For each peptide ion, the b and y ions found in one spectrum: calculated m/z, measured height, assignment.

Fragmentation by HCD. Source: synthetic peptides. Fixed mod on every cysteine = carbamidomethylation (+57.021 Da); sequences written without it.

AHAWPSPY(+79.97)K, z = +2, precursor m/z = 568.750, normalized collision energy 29
m=147.113 i=3 "y1", m=209.103 i=89 "b2", m=280.140 i=77 "b3", m=390.142 i=4 "y2", m=466.220 i=25 "b4", m=487.195 i=52 "y3", m=533.231 i=25 "y8^2", m=563.273 i=1 "b5", m=574.227 i=14 "y4", m=650.305 i=3 "b6"
m=671.280 i=100 "y5", m=857.359 i=41 "y6", m=928.396 i=62 "y7", m=990.387 i=2 "b8"

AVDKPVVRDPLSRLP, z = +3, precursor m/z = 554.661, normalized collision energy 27
m=116.071 i=4 "y1", m=171.113 i=9 "b2", m=286.140 i=4 "b3", m=414.235 i=1 "b4", m=433.266 i=1 "b8^2", m=490.780 i=20 "b9^2", m=576.348 i=1 "y10^2", m=624.875 i=100 "y11^2", m=682.425 i=13 "y6", m=688.922 i=15 "y12^2"
m=746.436 i=63 "y13^2"

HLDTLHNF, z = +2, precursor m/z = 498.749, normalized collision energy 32
m=166.086 i=100 "y1", m=251.150 i=51 "b2", m=280.129 i=20 "y2", m=359.188 i=77 "b6^2", m=366.177 i=12 "b3", m=416.209 i=33 "b7^2", m=417.188 i=42 "y3", m=467.225 i=25 "b4", m=580.309 i=69 "b5", m=717.368 i=47 "b6"
m=746.347 i=15 "y6", m=859.431 i=17 "y7"

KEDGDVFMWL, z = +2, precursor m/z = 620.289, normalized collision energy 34
m=132.102 i=39 "y1", m=258.145 i=6 "b2", m=318.181 i=74 "y2", m=373.172 i=7 "b3", m=396.182 i=2 "b7^2", m=430.193 i=1 "b4", m=449.222 i=3 "y3", m=545.220 i=16 "b5", m=554.742 i=3 "b9^2", m=644.289 i=31 "b6"
m=791.357 i=55 "b7", m=922.398 i=100 "b8", m=1108.477 i=9 "b9"

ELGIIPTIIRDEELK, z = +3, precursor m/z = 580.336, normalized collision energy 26
m=147.113 i=2 "y1", m=243.134 i=5 "b2", m=260.197 i=5 "y2", m=300.155 i=2 "b3", m=413.239 i=1 "b4", m=518.282 i=1 "y4", m=558.817 i=2 "y9^2", m=607.343 i=100 "y10^2", m=663.885 i=59 "y11^2", m=720.427 i=3 "y12^2"
m=748.938 i=40 "y13^2", m=1213.679 i=3 "y10"

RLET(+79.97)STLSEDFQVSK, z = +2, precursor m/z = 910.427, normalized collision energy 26
m=147.113 i=35 "y1", m=234.145 i=95 "y2", m=270.192 i=15 "b2", m=333.213 i=65 "y3", m=399.235 i=47 "b3", m=461.272 i=20 "y4", m=606.761 i=19 "b10^2", m=608.340 i=100 "y5", m=723.367 i=33 "y6", m=744.324 i=23 "b12^2"
m=793.859 i=30 "b13^2", m=881.413 i=29 "b7", m=939.442 i=39 "y8", m=1052.526 i=25 "y9", m=1097.487 i=28 "b9", m=1153.573 i=47 "y10", m=1212.514 i=74 "b10", m=1359.583 i=18 "b11", m=1487.641 i=32 "b12", m=1586.710 i=36 "b13"

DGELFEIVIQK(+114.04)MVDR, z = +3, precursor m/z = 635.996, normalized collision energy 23
m=173.056 i=10 "b2", m=175.119 i=2 "y1", m=290.146 i=4 "y2", m=302.098 i=45 "b3", m=381.700 i=6 "y5^2", m=389.214 i=5 "y3", m=415.182 i=20 "b4", m=445.729 i=7 "y6^2", m=502.271 i=25 "y7^2", m=520.255 i=6 "y4"
m=551.805 i=13 "y8^2", m=562.251 i=7 "b5", m=608.348 i=16 "y9^2", m=672.869 i=34 "y10^2", m=691.293 i=2 "b6", m=693.867 i=2 "b11^2", m=746.403 i=100 "y11^2", m=762.393 i=5 "y5", m=802.945 i=72 "y12^2", m=804.377 i=4 "b7"
m=867.466 i=11 "y13^2", m=890.451 i=7 "y6", m=895.977 i=2 "y14^2", m=903.446 i=7 "b8", m=1003.535 i=7 "y7", m=1016.530 i=2 "b9", m=1102.604 i=3 "y8"

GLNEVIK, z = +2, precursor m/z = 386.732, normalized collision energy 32
m=147.113 i=51 "y1", m=171.113 i=31 "b2", m=260.197 i=64 "y2", m=285.156 i=4 "b3", m=359.265 i=24 "y3", m=414.198 i=3 "b4", m=488.308 i=16 "y4", m=602.351 i=100 "y5"

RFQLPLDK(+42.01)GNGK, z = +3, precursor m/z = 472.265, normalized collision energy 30
m=147.113 i=2 "y1", m=204.134 i=4 "y2", m=216.621 i=9 "b3^2", m=273.163 i=6 "b4^2", m=304.177 i=8 "b2", m=318.177 i=4 "y3", m=321.690 i=4 "b5^2", m=330.669 i=2 "y6^2", m=375.199 i=15 "y4", m=432.235 i=60 "b3"
m=435.745 i=30 "b7^2", m=545.319 i=100 "b4", m=660.331 i=46 "y6", m=755.456 i=3 "b6", m=773.415 i=19 "y7", m=870.483 i=29 "b7"

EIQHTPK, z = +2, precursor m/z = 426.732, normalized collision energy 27
m=147.113 i=69 "y1", m=244.166 i=89 "y2", m=345.213 i=57 "y3", m=362.211 i=57 "y6^2", m=482.272 i=33 "y4", m=609.299 i=18 "b5", m=610.331 i=100 "y5"

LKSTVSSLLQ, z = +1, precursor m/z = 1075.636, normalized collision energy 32
m=147.076 i=10 "y1", m=242.186 i=24 "b2", m=260.160 i=20 "y2", m=329.218 i=11 "b3", m=373.245 i=8 "y3", m=430.266 i=11 "b4", m=460.277 i=6 "y4", m=529.334 i=46 "b5", m=547.309 i=13 "y5", m=616.366 i=30 "b6"
m=646.377 i=5 "y6", m=703.398 i=39 "b7", m=816.483 i=100 "b8", m=929.567 i=77 "b9", m=962.552 i=6 "y9"

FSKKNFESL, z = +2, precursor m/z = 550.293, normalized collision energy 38
m=132.102 i=71 "y1", m=219.134 i=100 "y2", m=235.108 i=20 "b2", m=348.177 i=4 "y3", m=363.203 i=13 "b3", m=376.708 i=5 "b6^2", m=433.243 i=3 "y7^2", m=441.229 i=8 "b7^2", m=476.759 i=13 "y8^2", m=484.745 i=11 "b8^2"
m=491.298 i=8 "b4", m=605.341 i=30 "b5", m=737.383 i=21 "y6", m=752.409 i=14 "b6", m=865.478 i=21 "y7", m=881.452 i=12 "b7", m=952.510 i=20 "y8", m=968.484 i=6 "b8"